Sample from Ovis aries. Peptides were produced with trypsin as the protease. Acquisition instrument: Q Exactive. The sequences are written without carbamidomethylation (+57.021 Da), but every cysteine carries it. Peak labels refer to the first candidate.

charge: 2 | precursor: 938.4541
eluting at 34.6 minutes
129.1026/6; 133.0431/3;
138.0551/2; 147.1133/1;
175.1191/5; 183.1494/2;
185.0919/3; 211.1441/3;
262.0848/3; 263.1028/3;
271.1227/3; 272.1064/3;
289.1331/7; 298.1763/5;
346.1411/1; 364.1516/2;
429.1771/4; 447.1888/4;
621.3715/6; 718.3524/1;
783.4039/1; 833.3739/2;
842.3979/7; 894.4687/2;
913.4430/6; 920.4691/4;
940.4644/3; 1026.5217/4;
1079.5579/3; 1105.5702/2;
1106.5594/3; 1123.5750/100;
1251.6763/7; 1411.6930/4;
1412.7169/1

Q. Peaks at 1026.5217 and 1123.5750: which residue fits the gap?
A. The gap comes to 97.0533. The residue that fits is proline (P), residue mass 97.0528.

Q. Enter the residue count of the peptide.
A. The peptide has 16 residues.

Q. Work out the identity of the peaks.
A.
y1	175.1191
y7	842.3979
y8	913.4430
y9	1026.5217
y10	1123.5750
y11	1251.6763
y12	1411.6930
b2	263.1028
b3	364.1516
y10-18	1105.5702
y10-17	1106.5594
b3-18	346.1411
b4-18	447.1888
PL-28 internal	183.1494
PL internal	211.1441
TC internal	262.0848
CK internal	289.1331
Imm-C(cam)	133.0431

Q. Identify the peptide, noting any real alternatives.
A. {"FDTTCKPLASTTQYSR": "90%"}

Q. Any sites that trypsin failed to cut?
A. No site was missed.

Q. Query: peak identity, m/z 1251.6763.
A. The peak at m/z 1251.6763 is the ion y11, which here means the last 11 residues (KPLASTTQYSR), charge 1+.

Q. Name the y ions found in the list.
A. y1, y7, y8, y9, y10, y11 and y12.

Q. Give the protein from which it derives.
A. Myoferlin (JEQ12_011508, A0A835ZJN5), residues 606 to 621 (not unique: other genes encoding it, 1).